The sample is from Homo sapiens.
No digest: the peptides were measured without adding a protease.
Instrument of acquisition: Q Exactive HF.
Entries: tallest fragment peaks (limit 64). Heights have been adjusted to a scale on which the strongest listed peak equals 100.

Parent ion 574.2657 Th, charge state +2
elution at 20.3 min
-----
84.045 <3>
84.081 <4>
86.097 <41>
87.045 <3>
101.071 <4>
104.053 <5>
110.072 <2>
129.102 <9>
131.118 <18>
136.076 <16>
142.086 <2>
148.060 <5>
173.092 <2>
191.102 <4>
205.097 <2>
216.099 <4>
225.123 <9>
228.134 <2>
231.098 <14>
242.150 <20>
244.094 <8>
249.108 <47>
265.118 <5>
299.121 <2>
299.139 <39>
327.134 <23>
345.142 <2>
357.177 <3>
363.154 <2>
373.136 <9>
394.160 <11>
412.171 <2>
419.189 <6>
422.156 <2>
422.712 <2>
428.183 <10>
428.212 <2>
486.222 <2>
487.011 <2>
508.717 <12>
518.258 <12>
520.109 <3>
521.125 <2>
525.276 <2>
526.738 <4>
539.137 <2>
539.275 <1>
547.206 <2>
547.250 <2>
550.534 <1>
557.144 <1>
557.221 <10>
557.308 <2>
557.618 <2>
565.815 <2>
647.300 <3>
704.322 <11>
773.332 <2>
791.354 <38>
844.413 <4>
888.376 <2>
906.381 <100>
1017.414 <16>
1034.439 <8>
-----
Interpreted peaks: 419.189 y3 +RED, 518.258 y4 +V, 647.300 y5 +E, 704.322 y6 +G, 791.354 y7 +S, 906.381 y8 +D, 1034.439 y9 +Q, 242.150 b2 +LQ, 357.177 b3 +D, 888.376 y8-H2O, 1017.414 y9-NH3, 508.717 y9-H2O++, 225.123 b2-NH3, 216.099 QD-CO internal, 244.094 QD internal, 84.045 imm. E-H2O, 86.097 imm. L/I, 101.071 imm. Q
Hits:
1. LQDSGEVRED (prob. 99%)
Molecular formula: C45H74N14O21; Error: +1.4 ppm; Matched intensity: 51%; Bonds covered: 7 of 9; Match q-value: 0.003; Source protein: Eukaryotic translation initiation factor 5A-1 (EIF5A, P63241); Residues: 102-111; Organism: Homo sapiens; Measured neutral mass: 1146.517 Da